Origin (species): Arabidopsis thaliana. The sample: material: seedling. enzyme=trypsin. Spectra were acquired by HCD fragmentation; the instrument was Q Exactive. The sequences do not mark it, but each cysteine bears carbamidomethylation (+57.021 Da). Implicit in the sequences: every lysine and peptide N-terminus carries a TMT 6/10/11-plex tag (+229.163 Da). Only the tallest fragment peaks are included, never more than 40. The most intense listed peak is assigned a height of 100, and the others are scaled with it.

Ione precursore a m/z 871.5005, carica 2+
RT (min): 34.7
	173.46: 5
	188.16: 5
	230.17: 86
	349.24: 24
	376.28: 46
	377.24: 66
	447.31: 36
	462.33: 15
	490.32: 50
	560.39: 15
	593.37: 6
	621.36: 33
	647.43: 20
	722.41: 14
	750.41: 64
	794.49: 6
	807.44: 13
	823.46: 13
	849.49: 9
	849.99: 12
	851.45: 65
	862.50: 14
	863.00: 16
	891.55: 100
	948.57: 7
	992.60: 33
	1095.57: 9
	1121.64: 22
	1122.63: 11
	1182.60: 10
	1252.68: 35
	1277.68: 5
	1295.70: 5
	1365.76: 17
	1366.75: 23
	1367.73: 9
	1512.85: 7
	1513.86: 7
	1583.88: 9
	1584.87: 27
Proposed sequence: FIMETPFSLAK
Estimated probability: 99%
Other candidates: -
Mods: only the fixed ones; Monoisotopic mass: 1740.9890 Da; Matched intensity: 85%; Backbone bonds with an ion: 10 of 10; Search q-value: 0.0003; Precursor neutral mass: 1740.986 Da; Order not shown by the fragments: none
Labelled peaks:
891.55 → y6
230.17 → tag ion
377.24 → b1
851.45 → b5
750.41 → b4
490.32 → b2
376.28 → y1
447.31 → y2
1252.68 → y9
621.36 → b3
992.60 → y7
349.24 → a1
1121.64 → y8
647.43 → y4
1365.76 → y10
863.00 → precursor-18(2+) M+1
560.39 → y3
462.33 → a2
722.41 → a4
862.50 → precursor-18(2+)
823.46 → a5
1182.60 → b8
1095.57 → b7
794.49 → y5
593.37 → a3
1295.70 → b9
1277.68 → b9-18